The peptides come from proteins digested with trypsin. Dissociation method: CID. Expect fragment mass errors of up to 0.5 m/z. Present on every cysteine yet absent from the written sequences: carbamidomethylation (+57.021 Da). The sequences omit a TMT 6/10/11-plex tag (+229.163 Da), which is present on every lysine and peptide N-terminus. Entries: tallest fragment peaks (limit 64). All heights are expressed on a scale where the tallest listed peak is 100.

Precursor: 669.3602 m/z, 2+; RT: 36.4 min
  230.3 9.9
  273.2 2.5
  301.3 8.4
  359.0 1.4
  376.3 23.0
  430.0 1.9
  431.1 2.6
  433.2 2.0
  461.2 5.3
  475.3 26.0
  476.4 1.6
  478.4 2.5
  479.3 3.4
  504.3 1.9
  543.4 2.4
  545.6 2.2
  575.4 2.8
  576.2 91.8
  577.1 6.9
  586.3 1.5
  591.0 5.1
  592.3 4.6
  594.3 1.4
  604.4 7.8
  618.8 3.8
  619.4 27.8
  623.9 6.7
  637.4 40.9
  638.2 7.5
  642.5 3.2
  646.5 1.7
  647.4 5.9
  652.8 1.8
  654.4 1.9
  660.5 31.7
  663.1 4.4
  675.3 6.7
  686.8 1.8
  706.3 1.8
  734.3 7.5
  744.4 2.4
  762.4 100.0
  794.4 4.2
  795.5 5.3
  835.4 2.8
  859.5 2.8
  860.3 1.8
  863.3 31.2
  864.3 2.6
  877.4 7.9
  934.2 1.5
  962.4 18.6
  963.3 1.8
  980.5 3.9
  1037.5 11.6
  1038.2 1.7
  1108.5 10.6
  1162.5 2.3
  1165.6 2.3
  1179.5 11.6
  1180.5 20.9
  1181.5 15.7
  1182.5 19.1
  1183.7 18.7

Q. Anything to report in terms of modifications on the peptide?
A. No modifications to list.

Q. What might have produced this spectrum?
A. ACDSAEVK
Match probability: 99%

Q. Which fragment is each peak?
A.
273.2 → a1
301.3 → b1
376.3 → y1
461.2 → b2
475.3 → y2
476.4 → y2 iso1
576.2 → b3
577.1 → b3 iso1
604.4 → y3
660.5 → precursor-H2O²⁺
675.3 → y4
734.3 → b5
744.4 → y5-H2O
762.4 → y5
835.4 → a6
859.5 → y6-H2O
863.3 → b6
864.3 → b6 iso1
877.4 → y6
962.4 → b7
963.3 → b7 iso1
1037.5 → y7

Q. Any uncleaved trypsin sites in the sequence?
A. It has none.

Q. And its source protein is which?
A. 3-hydroxy-3-methylglutaryl-coenzyme A reductase (Hmgcr, Q01237), residues 598 to 605.

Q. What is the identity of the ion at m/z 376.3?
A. m/z: 376.3 | Ion: y1 | Description: the last residue (K), charge 1+

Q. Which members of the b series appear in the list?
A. b1, b2, b3, b5, b6 and b7.